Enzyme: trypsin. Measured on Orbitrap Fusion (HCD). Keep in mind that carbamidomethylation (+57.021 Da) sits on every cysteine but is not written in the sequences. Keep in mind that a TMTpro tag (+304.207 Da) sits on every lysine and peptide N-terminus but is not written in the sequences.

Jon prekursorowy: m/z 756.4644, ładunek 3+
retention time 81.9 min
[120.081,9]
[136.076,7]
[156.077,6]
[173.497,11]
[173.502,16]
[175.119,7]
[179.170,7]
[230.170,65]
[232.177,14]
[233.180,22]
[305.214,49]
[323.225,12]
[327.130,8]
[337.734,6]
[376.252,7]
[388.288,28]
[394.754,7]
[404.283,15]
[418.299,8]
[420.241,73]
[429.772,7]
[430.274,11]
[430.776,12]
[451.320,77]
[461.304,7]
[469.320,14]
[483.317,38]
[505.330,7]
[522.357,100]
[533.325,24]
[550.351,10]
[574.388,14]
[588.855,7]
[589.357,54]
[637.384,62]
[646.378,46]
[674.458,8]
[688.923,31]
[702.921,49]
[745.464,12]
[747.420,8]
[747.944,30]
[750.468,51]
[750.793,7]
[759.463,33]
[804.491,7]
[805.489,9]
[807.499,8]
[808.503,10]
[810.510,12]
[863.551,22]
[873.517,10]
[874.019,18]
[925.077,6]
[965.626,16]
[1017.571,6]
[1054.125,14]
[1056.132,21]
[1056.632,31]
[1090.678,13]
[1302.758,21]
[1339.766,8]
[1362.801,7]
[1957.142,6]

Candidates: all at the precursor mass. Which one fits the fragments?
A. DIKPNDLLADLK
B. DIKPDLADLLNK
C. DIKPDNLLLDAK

Candidate C: DIKPDNLLLDAK.

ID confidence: confident, 99%
What each peak is: 451.320 (y1); 522.357 (y2); 637.384 (y3); 750.468 (y4); 863.551 (y5); 1090.678 (y7); 1302.758 (y9); 420.241 (b1); 533.325 (b2); 965.626 (b3); 483.317 (b3²⁺); 589.357 (b5²⁺); 646.378 (b6²⁺); 702.921 (b7²⁺); 759.463 (b8²⁺); 873.517 (b10²⁺); 505.330 (a2); 750.793 (parent-NH3³⁺); 327.130 (int(PDN)); 305.214 (whole tag); 874.019 (b10²⁺ M+1)